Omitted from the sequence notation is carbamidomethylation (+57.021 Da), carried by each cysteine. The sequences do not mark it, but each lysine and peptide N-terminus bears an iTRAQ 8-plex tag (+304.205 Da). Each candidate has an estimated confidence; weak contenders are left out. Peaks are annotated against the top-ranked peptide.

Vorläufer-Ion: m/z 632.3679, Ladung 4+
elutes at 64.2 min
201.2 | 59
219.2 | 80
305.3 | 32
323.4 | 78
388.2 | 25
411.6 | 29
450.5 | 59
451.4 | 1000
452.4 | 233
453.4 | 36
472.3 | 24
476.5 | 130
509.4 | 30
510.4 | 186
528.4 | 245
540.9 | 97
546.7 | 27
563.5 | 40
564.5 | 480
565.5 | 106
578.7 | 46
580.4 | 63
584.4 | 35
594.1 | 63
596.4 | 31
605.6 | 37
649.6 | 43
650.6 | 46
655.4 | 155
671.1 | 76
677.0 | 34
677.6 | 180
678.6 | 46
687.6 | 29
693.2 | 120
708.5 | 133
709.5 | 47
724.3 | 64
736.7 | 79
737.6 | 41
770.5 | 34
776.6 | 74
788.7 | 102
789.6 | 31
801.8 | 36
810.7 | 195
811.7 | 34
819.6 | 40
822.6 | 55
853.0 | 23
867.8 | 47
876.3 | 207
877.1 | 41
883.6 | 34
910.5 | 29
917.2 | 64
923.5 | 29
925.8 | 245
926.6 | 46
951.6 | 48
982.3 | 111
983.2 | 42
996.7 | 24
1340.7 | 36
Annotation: 451.4 y1; 476.5 b6 2+; 509.4 b2; 540.9 b7 2+; 564.5 y2; 565.5 y2 isotope; 580.4 b3; 594.1 y8 2+; 650.6 y9 2+; 671.1 b9 2+; 677.6 y3; 678.6 y3 isotope; 708.5 b4; 709.5 b4 isotope; 724.3 y10 2+; 776.6 y4; 788.7 y11 2+; 810.7 b12-H2O 2+; 819.6 b12 2+; 822.6 b5; 853.0 y12 2+; 876.3 b13 2+; 923.5 a6; 925.8 b14 2+; 951.6 b6; 982.3 b15 2+; 1340.7 b9
Sequences that fit:
- FGAQNEEM[+15.9949]LPSILVLLK - 99%
Theoretical neutral mass: 2525.4389 Da | Error: +1.4 ppm | Bond coverage: 13 of 16 | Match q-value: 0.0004 | Protein: Coatomer subunit gamma-1 (Copg1, Q4AEF8) | Precursor neutral mass: 2525.442 Da | Stretches of unproven order: F1-G2, P10-I12

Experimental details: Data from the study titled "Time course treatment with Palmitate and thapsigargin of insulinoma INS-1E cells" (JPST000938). Taxon: Rattus rattus. The sample: material: INS-1E insulinoma cells; strain: INS-1E. The digestion used trypsin. Mass spectrometer: LTQ Orbitrap Velos. Fragmentation method: CID. Fragments were measured at unit resolution, so match them within 0.5 m/z.